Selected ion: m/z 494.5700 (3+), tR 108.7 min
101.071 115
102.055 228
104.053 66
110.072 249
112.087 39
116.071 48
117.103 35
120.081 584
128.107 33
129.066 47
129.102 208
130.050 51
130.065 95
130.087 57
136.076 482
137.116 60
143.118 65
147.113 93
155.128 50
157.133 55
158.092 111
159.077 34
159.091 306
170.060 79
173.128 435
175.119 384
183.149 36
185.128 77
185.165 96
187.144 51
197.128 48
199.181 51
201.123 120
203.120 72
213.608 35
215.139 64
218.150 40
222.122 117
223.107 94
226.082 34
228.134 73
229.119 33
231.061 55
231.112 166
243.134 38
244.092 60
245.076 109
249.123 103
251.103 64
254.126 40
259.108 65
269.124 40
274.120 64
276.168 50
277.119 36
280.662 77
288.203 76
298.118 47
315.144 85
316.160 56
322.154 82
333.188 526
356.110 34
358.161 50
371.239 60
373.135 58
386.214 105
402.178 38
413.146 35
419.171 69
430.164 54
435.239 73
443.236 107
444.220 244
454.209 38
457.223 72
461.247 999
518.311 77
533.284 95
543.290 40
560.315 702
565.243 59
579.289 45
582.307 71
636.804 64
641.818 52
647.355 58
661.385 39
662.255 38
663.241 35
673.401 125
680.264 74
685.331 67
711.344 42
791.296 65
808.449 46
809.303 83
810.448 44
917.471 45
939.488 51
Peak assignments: imm. Q at 101.071, imm. E at 102.055, imm. R-NH3 at 112.087, imm. Y at 136.076, y(1)-NH3 at 158.092, internal-GT at 159.077, imm. W at 159.091, y(1) at 175.119, internal-EI-CO at 215.139, y(4)-H2O++ at 222.122, a(2) at 223.107, internal-VQ at 228.134, internal-EI at 243.134, internal-QD at 244.092, internal-DE at 245.076, b(2) at 251.103, internal-SW at 274.120, y(2) at 276.168, y(5)++ at 280.662, internal-WQ at 315.144, y(3)-NH3 at 316.160, y(3) at 333.188, internal-DEI at 358.161, internal-QDE at 373.135, internal-SWQ at 402.178, b(3)-H2O at 419.171, y(4)-H2O at 443.236, y(4)-NH3 at 444.220, y(4) at 461.247, y(5)-NH3 at 543.290, y(5) at 560.315, b(4) at 565.243, b(5)-H2O at 662.255, b(5)-NH3 at 663.241, y(6) at 673.401, b(5) at 680.264, b(6)-H2O at 791.296, b(6) at 809.303, y(8) at 917.471
Assignment: YSWQDEIVQGTR - 99%
Modifications: none; Formula: C65H96N18O22; Precursor error: -4.4 ppm; Species: Homo sapiens; Neutral mass: 1480.688 Da; Order not shown by the fragments: Y1-S2, W3-Q4

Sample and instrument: Biological source: Homo sapiens. Experimental condition: material: prostate tissue, formalin-fixed paraffin-embedded; method: Super-SILAC spike-in standard, SAX fractionation, Q Exactive; extract: whole cell protein extract, FASP digest. Proteins were digested with trypsin. The experiment used HCD for fragmentation.